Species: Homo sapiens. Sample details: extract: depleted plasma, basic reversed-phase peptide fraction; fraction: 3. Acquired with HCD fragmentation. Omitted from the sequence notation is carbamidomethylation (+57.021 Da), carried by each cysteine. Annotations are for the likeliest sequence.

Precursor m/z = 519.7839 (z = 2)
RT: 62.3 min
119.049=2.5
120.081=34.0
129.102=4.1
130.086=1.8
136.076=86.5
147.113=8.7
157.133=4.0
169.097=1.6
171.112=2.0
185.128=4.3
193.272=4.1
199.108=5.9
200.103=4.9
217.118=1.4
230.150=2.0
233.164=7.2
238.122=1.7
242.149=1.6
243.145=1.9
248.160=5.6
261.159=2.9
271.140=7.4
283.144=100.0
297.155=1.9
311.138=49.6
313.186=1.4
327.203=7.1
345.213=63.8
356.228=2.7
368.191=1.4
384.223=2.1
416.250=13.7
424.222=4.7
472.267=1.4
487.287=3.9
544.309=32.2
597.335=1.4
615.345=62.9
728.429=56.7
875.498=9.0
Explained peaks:
147.113: y1 +K
248.160: y2 +T
345.213: y3 +P
416.250: y4 +A
487.287: y5 +A
544.309: y6 +G
615.345: y7 +A
728.429: y8 +I
875.498: y9 +F
311.138: b2 +YF
424.222: b3 +I
129.102: y1-H2O
130.086: y1-NH3
230.150: y2-H2O
327.203: y3-H2O
597.335: y7-H2O
283.144: a2
157.133: IA-CO internal
169.097: AP internal
171.112: PT-CO internal
185.128: IA internal
199.108: PT internal
200.103: AGA internal
233.164: FI-CO internal
242.149: IAG internal
261.159: FI internal
271.140: AGAA internal
297.155: GAAP internal
313.186: IAGA internal
120.081: imm F
136.076: imm Y
Sequence: YFIAGAAPTK
Match confidence: very high
Modified residues: none
Calculated monoisotopic mass: 1037.5546 Da
Mass error: -1.3 ppm
Bond coverage: 9 of 9
Protein: Apolipoprotein M (APOM, O95445)
Location: 48-57
Precursor neutral mass: 1037.553 Da
Order not shown by the fragments: none